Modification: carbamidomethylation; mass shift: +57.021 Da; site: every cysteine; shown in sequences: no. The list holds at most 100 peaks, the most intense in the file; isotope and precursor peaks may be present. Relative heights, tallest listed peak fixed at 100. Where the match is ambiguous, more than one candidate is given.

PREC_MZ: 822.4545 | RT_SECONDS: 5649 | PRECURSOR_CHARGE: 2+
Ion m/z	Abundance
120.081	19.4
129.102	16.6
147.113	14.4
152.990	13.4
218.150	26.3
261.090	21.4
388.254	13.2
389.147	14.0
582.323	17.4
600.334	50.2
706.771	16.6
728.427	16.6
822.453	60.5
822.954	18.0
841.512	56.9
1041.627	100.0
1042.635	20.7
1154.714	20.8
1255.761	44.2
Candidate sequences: {"MEQTLSIIKPDAVAK": "99%"}
Modified residues: none
Theoretical neutral mass: 1642.8964 Da
Precursor mass error: -1.2 ppm
Matched intensity: 91%
Stretches of unproven order: M1-E2, S6-I7, P10-D11, A12-V13
Fragment matches: 129.102 is y1-H2O+ | 147.113 is y1+ | 218.150 is y2+ | 261.090 is b2+ | 388.254 is y4+ | 389.147 is b3+ | 582.323 is y6-H2O+ | 600.334 is y6+ | 728.427 is y7+ | 822.453 is parent++ | 822.954 is parent++ 13C | 841.512 is y8+ | 1041.627 is y10+ | 1042.635 is y10+ 13C | 1154.714 is y11+ | 1255.761 is y12+

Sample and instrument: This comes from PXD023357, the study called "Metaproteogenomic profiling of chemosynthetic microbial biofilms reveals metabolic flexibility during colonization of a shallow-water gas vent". The sample: organism: microbial mat metagenome (Epsilon- and Gammaproteobacteria); material: filamentous microbial biofilm; setting: shallow-water marine gas vent, about 3 m depth; extract: total protein, Laemmli buffer and urea, in-gel trypsin digest; method: label-free nanoLC-MS/MS, C18, Q Exactive HF, data-dependent acquisition. Digestion: trypsin.